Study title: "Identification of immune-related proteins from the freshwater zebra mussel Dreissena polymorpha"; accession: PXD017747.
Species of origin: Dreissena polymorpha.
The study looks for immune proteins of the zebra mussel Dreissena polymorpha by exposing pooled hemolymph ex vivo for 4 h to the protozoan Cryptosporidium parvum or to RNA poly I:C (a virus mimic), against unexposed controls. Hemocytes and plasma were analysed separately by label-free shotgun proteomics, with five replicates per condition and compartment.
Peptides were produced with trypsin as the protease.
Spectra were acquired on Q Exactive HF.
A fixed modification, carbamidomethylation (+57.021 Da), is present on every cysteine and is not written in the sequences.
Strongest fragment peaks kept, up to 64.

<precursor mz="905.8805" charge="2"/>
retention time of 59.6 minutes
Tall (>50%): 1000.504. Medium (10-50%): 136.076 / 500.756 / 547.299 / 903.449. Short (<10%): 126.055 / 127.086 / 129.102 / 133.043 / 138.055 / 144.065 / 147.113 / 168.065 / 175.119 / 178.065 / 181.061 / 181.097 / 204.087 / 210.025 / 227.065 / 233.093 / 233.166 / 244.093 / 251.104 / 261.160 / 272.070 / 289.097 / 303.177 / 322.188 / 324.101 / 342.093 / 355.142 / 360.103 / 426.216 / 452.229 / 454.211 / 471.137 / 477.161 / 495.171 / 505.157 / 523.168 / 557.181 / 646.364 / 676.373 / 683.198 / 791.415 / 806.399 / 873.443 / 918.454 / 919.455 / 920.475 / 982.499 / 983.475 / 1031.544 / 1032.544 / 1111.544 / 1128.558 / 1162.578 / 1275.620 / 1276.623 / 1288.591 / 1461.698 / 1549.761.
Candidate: EDDYCQPPCVPFGAR - 99%
Modified residues: only the fixed ones
Monoisotopic mass: 1809.7451 Da
Precursor error: +0.8 ppm
Bond coverage: 10 of 14
Protein match: C3/C5 convertase (DPMN_153623, A0A9D4J8F0)
Location: 344-358
Precursor neutral mass: 1809.746 Da
Residues whose order the peaks leave open: E1-D3, P11-F12, G13-A14
Fragment ions:
y9: 1000.50
y5: 547.30
imm Y: 136.08
y8: 903.45
y9²⁺: 500.76
b3: 360.10
b3-H2O: 342.09
y11: 1288.59
y10: 1128.56
y1: 175.12
int(CQ): 289.10
y10-NH3: 1111.54
y9-NH3: 983.48
a4: 495.17
int(PPCV): 454.21
y6: 646.36
imm C(cam): 133.04
b4-H2O: 505.16
int(PPC): 355.14
y3: 303.18
b4: 523.17
y8²⁺: 452.23
b2-H2O: 227.07
int(YC): 324.10
y7: 806.40
b5: 683.20